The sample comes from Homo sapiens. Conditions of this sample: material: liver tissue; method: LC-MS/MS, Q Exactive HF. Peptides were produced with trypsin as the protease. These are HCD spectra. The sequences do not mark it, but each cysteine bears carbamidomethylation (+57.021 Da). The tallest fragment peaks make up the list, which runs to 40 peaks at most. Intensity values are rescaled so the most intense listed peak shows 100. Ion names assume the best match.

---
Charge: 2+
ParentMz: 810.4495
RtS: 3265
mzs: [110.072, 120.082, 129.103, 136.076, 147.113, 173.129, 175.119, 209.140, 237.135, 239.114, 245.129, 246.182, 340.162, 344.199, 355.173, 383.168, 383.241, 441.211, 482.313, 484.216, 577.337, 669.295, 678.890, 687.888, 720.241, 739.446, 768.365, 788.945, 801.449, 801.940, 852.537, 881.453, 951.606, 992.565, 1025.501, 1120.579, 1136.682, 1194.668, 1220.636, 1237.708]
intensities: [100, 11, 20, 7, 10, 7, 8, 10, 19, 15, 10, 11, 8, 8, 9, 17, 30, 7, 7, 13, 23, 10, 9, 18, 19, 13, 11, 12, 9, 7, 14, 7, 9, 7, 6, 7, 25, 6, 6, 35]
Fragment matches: 147.113 = y1 +K, 246.182 = y2 +V, 383.241 = y3 +H, 482.313 = y4 +V, 739.446 = y7 +GSL, 852.537 = y8 +L, 951.606 = y9 +V, 1136.682 = y11 +GQ, 687.888 = y13++ +HT, 383.168 = b3 +[+43.0058]-TTH, 484.216 = b4 +T, 669.295 = b6 +GQ, 768.365 = b7 +V, 881.453 = b8 +L, 1025.501 = b10 +GS, 129.103 = y1-H2O, 678.890 = y13-H2O++, 1120.579 = b11-H2O, 1220.636 = b12-NH3, 355.173 = a3, 801.449 = precursor-H2O++, 801.940 = precursor-NH3++, 209.140 = internal VH-CO, 237.135 = internal VH, 239.114 = internal TH, 340.162 = internal THT, 110.072 = imm. H
First choice: [+43.0058]-TTHTGQVLGSLVHVK
Chance of being right: 99%
Alternatives: n/a
Modifications: carbamylation on the N-terminus | Formula: C70H118N22O22 | Theoretical neutral mass: 1618.8791 Da | Precursor mass error: +3.3 ppm | Share of listed intensity explained: 72% | Cleavages seen: 11 of 14 | Precursor neutral mass: 1618.884 Da | Order taken from the database: T1-T2, G5-Q6, G9-S10